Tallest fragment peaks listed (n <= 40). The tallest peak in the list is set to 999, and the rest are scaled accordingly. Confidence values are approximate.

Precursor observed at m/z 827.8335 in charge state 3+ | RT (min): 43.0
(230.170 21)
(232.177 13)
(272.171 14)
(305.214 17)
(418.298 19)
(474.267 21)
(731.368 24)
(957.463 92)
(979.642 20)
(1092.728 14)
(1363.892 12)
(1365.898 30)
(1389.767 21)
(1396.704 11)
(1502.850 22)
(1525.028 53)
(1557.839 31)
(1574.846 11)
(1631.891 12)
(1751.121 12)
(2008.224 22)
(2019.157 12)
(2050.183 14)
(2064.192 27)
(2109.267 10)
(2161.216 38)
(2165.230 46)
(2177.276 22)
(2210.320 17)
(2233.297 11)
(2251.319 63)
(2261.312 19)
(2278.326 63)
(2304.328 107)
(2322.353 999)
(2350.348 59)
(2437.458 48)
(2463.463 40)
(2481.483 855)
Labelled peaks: y2 = 272.171, y4 = 474.267, y6 = 731.368, y8 = 957.463, y9 = 1389.767, y10 = 1502.850, y11 = 1631.891, y12 = 2064.192, b1 = 418.298, b3 = 979.642, b4 = 1092.728, b5 = 1525.028, b7 = 1751.121, b9 = 2008.224, b10 = 2109.267, b11 = 2210.320, parent = 2481.483, cleaved tag = 305.214
Candidate peptides:
1. (tmtpro)-IK(tmtpro)ELK(tmtpro)PEQETTPR (90%)
Calculated mass: 2480.4784 Da; Mass error: +0.1 ppm; Matched intensity: 43%; Organism: Rattus norvegicus; Observed mass: 2480.479 Da

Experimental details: The sample material stems from Rattus norvegicus. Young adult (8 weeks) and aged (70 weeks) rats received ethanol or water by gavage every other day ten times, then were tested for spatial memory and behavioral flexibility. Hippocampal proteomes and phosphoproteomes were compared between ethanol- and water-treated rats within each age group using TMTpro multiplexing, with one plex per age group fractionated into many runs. Conditions of this sample: material: hippocampus; time: aged (70 weeks old at start); tmt mix: ethanol gavage and water gavage rats; fraction: 12. The protein sample was treated with trypsin for digestion. Instrument = Q Exactive HF.